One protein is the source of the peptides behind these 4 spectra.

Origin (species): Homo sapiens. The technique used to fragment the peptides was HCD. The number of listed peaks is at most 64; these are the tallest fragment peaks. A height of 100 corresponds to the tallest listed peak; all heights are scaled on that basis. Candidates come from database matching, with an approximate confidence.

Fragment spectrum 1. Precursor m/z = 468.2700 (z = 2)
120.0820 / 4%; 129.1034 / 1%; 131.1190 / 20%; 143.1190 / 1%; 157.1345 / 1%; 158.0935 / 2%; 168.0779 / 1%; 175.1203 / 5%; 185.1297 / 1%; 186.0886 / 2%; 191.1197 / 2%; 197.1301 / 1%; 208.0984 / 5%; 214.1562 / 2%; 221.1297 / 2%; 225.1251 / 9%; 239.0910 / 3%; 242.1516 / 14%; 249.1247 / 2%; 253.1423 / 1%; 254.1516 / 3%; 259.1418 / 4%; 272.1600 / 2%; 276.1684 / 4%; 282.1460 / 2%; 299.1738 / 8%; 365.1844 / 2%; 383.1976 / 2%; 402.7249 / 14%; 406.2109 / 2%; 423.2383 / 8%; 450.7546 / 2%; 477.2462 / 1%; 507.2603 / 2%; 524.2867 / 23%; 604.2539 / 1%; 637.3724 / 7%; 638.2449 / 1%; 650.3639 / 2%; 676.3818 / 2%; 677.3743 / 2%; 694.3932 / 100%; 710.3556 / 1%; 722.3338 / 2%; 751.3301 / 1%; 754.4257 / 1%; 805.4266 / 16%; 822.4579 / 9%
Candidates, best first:
1. LQGITFTR, high, 90%
Peak annotations:
mz,ion
694.3932,y6
524.2867,y4
805.4266,y7-NH3
242.1516,b2
402.7249,y7-H2O++
822.4579,y7
225.1251,b2-NH3
299.1738,b3
423.2383,y3
637.3724,y5
175.1203,y1
120.0820,immonium F
259.1418,y2-NH3
276.1684,y2
254.1516,GIT-H2O internal
507.2603,y4-NH3
406.2109,y3-NH3
272.1600,GIT internal
282.1460,b3-NH3
158.0935,y1-NH3
221.1297,TF-CO internal
186.0886,QG internal
214.1562,a2
249.1247,TF internal
676.3818,y6-H2O

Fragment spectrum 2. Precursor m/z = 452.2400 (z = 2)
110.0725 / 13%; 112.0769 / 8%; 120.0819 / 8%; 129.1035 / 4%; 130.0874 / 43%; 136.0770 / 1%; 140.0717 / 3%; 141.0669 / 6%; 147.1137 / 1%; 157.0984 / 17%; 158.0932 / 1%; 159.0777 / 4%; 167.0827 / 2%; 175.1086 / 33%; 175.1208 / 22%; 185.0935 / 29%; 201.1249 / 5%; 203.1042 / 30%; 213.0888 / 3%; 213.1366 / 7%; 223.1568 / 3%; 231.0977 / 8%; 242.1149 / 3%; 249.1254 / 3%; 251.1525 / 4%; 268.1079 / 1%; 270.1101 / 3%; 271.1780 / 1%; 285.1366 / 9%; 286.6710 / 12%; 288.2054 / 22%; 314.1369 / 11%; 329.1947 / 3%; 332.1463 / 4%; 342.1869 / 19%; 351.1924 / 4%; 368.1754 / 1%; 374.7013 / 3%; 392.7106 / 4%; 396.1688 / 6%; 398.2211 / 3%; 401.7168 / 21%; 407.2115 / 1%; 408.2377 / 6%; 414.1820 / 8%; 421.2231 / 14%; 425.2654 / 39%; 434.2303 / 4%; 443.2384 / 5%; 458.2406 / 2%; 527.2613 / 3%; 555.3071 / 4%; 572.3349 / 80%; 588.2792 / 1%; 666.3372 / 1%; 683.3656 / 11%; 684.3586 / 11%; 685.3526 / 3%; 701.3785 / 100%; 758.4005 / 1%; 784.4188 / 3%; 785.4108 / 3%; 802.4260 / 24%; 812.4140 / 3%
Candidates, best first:
1. TTEFHLR, very high, 99%
Peak annotations:
mz,ion
701.3785,y5
572.3349,y4
425.2654,y3
175.1086,a2
203.1042,b2
185.0935,b2-H2O
802.4260,y6
175.1208,y1
288.2054,y2
401.7168,y6++
342.1869,y5-H2O++
110.0725,immonium H
286.6710,y4++
314.1369,b3-H2O
683.3656,y5-H2O
684.3586,y5-NH3
285.1366,FH internal
231.0977,TE internal
414.1820,EFH internal
120.0819,immonium F
396.1688,EFH-H2O internal
408.2377,y3-NH3
443.2384,parent-H2O++
555.3071,y4-NH3
392.7106,y6-H2O++
251.1525,HL internal
351.1924,y5++
332.1463,b3
784.4188,y6-H2O
527.2613,EFHL internal
398.2211,FHL internal
223.1568,HL-CO internal
213.0888,TE-H2O internal
271.1780,y2-NH3
158.0932,y1-NH3

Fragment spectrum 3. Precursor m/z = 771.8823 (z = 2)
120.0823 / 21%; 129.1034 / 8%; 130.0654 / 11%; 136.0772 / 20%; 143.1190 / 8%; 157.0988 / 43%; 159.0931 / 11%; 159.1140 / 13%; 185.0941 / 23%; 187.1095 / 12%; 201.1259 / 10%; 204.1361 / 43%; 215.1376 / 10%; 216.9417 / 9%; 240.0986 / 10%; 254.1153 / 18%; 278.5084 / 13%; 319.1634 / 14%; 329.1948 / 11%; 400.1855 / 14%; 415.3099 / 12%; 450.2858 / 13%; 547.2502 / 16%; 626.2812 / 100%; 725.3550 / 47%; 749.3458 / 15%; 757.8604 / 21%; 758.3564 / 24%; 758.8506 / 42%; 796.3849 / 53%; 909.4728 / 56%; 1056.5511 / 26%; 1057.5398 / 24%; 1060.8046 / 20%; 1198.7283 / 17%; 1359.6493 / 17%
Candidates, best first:
1. SPSSQFLAVGSYDGK, very high, 99%
Peak annotations:
mz,ion
626.2812,y6
909.4728,y9
796.3849,y8
725.3550,y7
157.0988,a2
204.1361,y2
1056.5511,y10
185.0941,b2
120.0823,immonium F
136.0772,immonium Y
254.1153,b3-H2O
400.1855,PSSQ internal
319.1634,y3
187.1095,y2-NH3
129.1034,y1-H2O

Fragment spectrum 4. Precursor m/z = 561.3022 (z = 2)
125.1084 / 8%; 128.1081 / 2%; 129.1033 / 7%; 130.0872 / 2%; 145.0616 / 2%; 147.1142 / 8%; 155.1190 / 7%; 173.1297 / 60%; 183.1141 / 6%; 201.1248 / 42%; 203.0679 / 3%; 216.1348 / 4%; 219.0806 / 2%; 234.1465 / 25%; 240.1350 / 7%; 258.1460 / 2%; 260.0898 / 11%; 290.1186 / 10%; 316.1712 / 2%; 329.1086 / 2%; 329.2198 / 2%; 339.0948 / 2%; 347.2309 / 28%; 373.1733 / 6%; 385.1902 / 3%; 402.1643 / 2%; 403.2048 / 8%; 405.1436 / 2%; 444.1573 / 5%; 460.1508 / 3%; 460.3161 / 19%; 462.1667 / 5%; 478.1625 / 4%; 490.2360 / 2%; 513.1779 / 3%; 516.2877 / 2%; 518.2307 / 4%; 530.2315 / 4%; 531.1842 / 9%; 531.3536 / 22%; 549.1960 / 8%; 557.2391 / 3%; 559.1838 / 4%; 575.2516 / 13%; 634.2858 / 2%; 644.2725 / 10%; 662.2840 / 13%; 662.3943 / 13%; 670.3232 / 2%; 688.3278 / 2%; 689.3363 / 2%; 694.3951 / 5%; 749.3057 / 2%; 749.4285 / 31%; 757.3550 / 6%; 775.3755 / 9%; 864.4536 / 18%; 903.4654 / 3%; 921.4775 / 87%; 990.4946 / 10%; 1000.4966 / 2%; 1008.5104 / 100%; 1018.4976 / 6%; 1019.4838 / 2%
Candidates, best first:
1. LSGDSMALLSK, very high, 99%
Peak annotations:
mz,ion
1008.5104,y10
921.4775,y9
173.1297,a2
201.1248,b2
749.4285,y7
347.2309,y3
234.1465,y2
531.3536,y5
460.3161,y4
864.4536,y8
662.2840,b7
662.3943,y6
260.0898,SGD internal
644.2725,b7-H2O
990.4946,y10-H2O
290.1186,SMA internal
775.3755,b8
403.2048,SMAL internal
147.1142,y1
240.1350,b3-H2O
129.1033,y1-H2O
373.1733,b4
183.1141,b2-H2O
757.3550,b8-H2O
216.1348,y2-H2O
203.0679,DS internal
903.4654,y9-H2O
316.1712,MAL internal
145.0616,SG internal
130.0872,y1-NH3
405.1436,DSMA internal
258.1460,b3
219.0806,SM internal
329.2198,y3-H2O

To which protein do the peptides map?
WD repeat-containing protein WRAP73 (WRAP73, Q9P2S5).

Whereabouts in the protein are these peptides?
TTEFHLR (109-115), LQGITFTR (136-143), SPSSQFLAVGSYDGK (232-246), LSGDSMALLSK (425-435).

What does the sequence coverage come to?
41 out of 460 residues (9%).